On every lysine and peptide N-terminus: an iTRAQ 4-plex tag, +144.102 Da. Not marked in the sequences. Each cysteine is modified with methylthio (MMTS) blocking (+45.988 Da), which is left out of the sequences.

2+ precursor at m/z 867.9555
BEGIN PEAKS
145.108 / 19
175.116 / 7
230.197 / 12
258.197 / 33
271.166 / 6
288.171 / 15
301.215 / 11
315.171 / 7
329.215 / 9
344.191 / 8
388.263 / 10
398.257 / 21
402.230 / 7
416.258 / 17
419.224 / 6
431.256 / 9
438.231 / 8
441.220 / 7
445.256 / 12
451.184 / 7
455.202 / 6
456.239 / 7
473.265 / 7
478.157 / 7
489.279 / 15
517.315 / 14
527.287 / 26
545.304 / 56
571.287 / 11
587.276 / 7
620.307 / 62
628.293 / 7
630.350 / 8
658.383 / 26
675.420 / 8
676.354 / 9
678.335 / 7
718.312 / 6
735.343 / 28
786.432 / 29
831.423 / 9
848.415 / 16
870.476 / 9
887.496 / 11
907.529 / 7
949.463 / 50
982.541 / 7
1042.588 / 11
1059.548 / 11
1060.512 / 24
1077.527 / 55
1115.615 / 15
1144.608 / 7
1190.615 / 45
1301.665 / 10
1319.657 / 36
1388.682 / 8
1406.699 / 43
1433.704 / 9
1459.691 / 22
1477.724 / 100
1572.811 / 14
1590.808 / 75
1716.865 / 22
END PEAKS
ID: IASELQTIDMSNIR (almost certain)
Modified residues: only the fixed ones
Theoretical neutral mass: 1733.9104 Da
Share of listed intensity explained: 64%
Bonds covered: 11 of 13
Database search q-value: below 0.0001
Source protein: Heterodisulfide reductase subunit B (DN052_09125, A0A2W1K1L8)
Protein positions: 239-252
Organism: Acidithiobacillus ferrooxidans
Residues the ladder does not order: S11-I13
Fragment annotation: cleaved tag (145.11), y1 (175.12), a1 (230.20), b1 (258.20), a3 (388.26), b3-H2O (398.26), b3 (416.26), y4 (489.28), b4-H2O (527.29), b4 (545.30), y5 (620.31), b5 (658.38), y6-NH3 (718.31), y6 (735.34), y7 (848.42), b7-NH3 (870.48), b7 (887.50), y8 (949.46), y9-NH3 (1060.51), y9 (1077.53), b9 (1115.62), y10 (1190.62), y11-H2O (1301.67), y11 (1319.66), y12-H2O (1388.68), y12 (1406.70), y13 (1477.72)

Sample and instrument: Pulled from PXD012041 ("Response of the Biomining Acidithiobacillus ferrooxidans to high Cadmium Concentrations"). The sample comes from Acidithiobacillus ferrooxidans ATCC 53993. The study asks how the biomining acidophile Acidithiobacillus ferrooxidans ATCC 53993 copes with high cadmium concentrations. Cells grown without cadmium, cells adapted to 100 mM CdSO4 and cells given a 60 min shock in 75 mM CdSO4 were compared by iTRAQ 4-plex quantitative proteomics. The three labelled samples were pooled into one mix, which was injected three times as technical replicates. Sample details: strain: ATCC 53993; material: cells; itraq mix: control (114), adapted to 100 mM CdSO4 (115), 60 min shock in 75 mM CdSO4 (116). The digestion used trypsin. The measurements were made on TripleTOF 5600.